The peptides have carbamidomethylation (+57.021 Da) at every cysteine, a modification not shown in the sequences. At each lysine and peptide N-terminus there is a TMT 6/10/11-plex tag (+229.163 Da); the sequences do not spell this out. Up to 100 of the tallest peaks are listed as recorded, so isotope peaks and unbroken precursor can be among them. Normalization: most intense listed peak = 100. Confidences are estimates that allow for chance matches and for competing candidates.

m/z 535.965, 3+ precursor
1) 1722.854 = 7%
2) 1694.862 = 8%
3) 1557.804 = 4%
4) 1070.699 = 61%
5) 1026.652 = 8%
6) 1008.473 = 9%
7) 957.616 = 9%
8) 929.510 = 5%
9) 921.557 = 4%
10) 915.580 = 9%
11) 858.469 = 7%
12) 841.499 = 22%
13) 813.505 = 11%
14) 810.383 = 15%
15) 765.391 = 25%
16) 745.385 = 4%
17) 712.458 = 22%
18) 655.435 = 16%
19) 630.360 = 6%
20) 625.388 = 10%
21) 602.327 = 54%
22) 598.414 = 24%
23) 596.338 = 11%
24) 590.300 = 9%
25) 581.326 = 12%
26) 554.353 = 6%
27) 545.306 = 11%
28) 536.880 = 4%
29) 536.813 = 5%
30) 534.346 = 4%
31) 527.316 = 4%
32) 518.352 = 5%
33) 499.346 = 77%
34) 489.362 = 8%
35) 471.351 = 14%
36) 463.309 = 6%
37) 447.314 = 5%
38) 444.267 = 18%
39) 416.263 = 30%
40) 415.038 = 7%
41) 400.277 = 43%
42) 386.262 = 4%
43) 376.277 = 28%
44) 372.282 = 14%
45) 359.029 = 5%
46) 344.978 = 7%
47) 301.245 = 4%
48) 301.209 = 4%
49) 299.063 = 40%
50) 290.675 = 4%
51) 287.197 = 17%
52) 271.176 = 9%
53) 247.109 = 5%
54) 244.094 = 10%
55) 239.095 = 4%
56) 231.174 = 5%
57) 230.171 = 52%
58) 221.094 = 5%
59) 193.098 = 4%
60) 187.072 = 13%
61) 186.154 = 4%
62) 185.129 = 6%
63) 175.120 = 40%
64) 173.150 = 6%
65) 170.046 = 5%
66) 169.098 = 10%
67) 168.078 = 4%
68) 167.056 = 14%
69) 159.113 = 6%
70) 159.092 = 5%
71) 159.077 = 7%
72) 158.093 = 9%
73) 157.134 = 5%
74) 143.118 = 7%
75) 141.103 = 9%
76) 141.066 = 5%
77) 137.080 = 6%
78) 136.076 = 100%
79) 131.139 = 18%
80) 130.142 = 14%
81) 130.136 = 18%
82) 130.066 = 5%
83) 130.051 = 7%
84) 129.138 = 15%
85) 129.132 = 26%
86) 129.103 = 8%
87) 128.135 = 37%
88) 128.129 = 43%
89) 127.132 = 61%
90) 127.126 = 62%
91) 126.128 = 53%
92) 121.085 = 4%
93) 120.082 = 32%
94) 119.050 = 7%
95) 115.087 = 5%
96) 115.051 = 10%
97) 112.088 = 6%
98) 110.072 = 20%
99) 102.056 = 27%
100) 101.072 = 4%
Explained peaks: imm Y at 136.076 | b3 at 499.346 | reporter ion at 127.126 | reporter ion at 127.132 | y6 at 602.327 | reporter ion at 126.128 | cleaved tag at 230.171 | reporter ion at 128.129 | b2 at 400.277 | y1 at 175.120 | reporter ion at 128.135 | y4 at 416.263 | imm E at 102.056 | reporter ion at 129.132 | y7 at 765.391 | b4 at 598.414 | b7 at 841.499 | b6 at 712.458 | reporter ion at 131.139 | reporter ion at 130.136 | b5 at 655.435 | reporter ion at 129.138 | a3 at 471.351 | reporter ion at 130.142 | a2 at 372.282 | internal GE at 187.072 | y5 at 545.306 | a7 at 813.505 | internal GGE at 244.094 | internal GG at 115.051 | y10 at 1008.473 | y1-NH3 at 158.093 | y2-NH3 at 271.176 | internal GE-CO at 159.077 | imm R-NH3 at 112.088 | imm Y iso1 at 137.080 | internal AL at 185.129 | internal YG at 221.094 | internal AL-CO at 157.134 | cleaved tag iso1 at 231.174 | internal YG-CO at 193.098
Potential peptides: {"GLVVGGEYGEGALR": "99%"}
Monoisotopic mass: 1604.8725 Da; Matched intensity: 65%; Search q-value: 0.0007; Precursor neutral mass: 1604.873 Da; Specificity: one end was not made by the enzyme

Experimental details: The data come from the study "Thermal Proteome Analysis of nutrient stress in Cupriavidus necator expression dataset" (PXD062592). Taxonomy: Cupriavidus necator H16. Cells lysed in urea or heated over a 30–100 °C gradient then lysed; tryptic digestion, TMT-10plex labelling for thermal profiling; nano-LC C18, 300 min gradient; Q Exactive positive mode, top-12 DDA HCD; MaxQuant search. Experimental condition: strain: H16; material: cells. Cleavage enzyme: trypsin. Instrument of acquisition: Q Exactive. These are deconvoluted peaks, so an ion of higher charge, the precursor included, can appear at its 1+ m/z.